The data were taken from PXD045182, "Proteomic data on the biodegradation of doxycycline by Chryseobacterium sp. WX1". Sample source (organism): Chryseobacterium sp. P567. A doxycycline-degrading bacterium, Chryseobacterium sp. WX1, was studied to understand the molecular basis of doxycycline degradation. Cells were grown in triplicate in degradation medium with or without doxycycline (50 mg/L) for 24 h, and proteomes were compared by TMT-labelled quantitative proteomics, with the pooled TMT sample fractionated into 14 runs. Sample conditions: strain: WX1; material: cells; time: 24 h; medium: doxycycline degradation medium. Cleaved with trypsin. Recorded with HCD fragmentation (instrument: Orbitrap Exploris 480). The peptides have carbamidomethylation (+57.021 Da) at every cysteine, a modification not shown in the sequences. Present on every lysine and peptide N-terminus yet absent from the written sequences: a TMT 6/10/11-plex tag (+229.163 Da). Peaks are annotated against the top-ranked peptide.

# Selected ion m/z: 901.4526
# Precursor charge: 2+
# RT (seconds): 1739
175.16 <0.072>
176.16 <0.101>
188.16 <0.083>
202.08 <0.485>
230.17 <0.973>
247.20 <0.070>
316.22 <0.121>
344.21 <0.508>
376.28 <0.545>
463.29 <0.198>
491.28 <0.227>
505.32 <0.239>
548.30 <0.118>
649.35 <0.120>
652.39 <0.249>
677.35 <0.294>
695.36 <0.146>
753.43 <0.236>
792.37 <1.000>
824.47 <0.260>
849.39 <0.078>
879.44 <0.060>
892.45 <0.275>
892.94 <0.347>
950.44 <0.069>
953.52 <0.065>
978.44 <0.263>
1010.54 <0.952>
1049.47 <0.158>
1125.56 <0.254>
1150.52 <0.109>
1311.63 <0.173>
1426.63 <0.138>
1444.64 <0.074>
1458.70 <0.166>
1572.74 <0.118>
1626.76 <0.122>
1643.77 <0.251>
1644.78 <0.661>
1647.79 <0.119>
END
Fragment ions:
m/z 376.28: y1
m/z 505.32: y2
m/z 652.39: y3
m/z 753.43: y4
m/z 824.47: y5
m/z 953.52: y6
m/z 1010.54: y7
m/z 1125.56: y8
m/z 1311.63: y10
m/z 1458.70: y11
m/z 344.21: b1
m/z 491.28: b2
m/z 548.30: b3
m/z 677.35: b4
m/z 792.37: b5
m/z 849.39: b6
m/z 978.44: b7
m/z 1049.47: b8
m/z 1150.52: b9
m/z 1426.63: b11
m/z 316.22: a1
m/z 463.29: a2
m/z 649.35: a4
m/z 950.44: a7
m/z 892.45: prec-H2O²⁺
m/z 892.94: prec-NH3²⁺
m/z 230.17: tag ion
Assignment: NFGEN[+0.9840]GEATFEK
Posterior probability: 99%
Other candidates: none in contention
Modifications: deamidation on N5
Chemical formula: C74[13C]8H122N16[15N]2O27
Bonds covered: 11 of 11
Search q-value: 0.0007